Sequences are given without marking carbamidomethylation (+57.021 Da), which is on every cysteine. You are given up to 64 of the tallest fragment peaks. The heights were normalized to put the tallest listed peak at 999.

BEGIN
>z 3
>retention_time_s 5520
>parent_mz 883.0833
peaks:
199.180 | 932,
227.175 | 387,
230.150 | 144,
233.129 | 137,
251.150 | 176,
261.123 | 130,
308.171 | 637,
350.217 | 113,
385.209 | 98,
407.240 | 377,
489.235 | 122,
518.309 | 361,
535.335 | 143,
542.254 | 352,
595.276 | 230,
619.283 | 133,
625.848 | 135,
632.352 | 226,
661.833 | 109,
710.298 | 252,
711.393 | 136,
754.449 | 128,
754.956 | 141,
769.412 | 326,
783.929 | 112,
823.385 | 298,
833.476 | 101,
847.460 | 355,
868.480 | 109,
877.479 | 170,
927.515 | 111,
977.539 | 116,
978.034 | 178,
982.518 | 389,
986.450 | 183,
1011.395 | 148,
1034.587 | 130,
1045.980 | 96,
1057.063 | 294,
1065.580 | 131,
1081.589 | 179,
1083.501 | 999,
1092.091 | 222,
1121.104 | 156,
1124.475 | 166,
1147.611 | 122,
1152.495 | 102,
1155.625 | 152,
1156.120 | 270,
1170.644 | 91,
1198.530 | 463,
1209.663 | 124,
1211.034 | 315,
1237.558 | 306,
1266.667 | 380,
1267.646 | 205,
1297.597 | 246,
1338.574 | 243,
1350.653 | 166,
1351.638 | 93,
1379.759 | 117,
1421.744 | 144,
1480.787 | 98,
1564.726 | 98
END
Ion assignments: none
Ranking: unknown
Measured neutral mass: 2646.228 Da

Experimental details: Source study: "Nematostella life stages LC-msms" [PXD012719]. Sample: Nematostella vectensis. Digestion enzyme: trypsin. The fragmentation method was HCD, and the measurements were made on Q Exactive.